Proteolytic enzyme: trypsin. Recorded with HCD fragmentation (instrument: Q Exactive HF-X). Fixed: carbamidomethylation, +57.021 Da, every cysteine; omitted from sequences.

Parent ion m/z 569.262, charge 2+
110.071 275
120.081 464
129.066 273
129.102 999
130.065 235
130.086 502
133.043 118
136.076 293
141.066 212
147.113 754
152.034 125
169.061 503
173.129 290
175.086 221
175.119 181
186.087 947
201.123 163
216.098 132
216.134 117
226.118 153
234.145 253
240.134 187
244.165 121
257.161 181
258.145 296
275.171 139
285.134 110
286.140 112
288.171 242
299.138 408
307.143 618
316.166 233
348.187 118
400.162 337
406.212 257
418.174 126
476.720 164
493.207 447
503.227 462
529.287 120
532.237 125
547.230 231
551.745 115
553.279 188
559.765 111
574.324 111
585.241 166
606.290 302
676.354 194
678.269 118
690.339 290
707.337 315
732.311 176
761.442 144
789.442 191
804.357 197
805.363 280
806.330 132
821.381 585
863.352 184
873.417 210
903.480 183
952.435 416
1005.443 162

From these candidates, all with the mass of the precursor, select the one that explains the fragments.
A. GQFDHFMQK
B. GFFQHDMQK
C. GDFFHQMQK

Candidate A. Matched fragment ions of the b and y series: 12 for A, 5 for B and 5 for C.

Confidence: 99%
Peak labels:
- 110.071: immonium H
- 120.081: immonium F
- 129.102: y1-H2O
- 130.086: y1-NH3
- 147.113: y1
- 169.061: b2-NH3
- 186.087: b2
- 257.161: y2-H2O
- 258.145: y2-NH3
- 275.171: y2
- 400.162: FDH internal
- 406.212: y3
- 476.720: y7++
- 532.237: y8-NH3++
- 547.230: FDHF internal
- 553.279: y4
- 585.241: b5
- 690.339: y5
- 732.311: b6
- 805.363: y6
- 863.352: b7
- 952.435: y7